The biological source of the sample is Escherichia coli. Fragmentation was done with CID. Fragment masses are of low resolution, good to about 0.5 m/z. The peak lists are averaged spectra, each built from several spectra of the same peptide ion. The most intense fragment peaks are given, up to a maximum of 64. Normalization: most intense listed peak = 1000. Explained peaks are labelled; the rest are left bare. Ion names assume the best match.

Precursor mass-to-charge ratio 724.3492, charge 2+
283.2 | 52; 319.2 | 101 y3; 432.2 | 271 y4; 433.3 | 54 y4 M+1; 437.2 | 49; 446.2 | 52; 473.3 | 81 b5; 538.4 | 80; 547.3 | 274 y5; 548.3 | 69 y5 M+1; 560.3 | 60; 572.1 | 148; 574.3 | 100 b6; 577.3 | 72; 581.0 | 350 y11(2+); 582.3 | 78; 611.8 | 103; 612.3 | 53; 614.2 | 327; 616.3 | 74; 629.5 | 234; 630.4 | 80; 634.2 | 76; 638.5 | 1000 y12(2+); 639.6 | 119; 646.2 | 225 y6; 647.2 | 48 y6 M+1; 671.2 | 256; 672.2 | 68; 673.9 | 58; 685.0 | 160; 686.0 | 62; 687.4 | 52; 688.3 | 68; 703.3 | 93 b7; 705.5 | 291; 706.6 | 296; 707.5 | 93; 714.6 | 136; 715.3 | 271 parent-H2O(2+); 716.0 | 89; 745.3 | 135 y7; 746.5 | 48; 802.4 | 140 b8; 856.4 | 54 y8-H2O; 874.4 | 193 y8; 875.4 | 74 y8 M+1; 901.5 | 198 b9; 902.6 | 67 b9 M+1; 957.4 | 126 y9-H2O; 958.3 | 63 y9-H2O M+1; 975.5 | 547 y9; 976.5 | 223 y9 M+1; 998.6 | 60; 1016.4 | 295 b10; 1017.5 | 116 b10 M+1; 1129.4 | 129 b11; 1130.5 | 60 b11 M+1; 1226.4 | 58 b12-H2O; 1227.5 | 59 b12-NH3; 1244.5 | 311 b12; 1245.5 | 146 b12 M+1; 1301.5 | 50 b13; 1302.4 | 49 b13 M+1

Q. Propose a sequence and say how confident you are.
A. GDDGKTEVVDIDGK, 99%

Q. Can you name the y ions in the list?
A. y3, y4, y5, y6, y7, y8, y9, y11 and y12.

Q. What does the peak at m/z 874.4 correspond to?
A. m/z 874.4 = y8; the last 8 residues (EVVDIDGK), charge 1+.

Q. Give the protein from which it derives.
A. Flagellin (fliC, P04949), residues 363 to 376.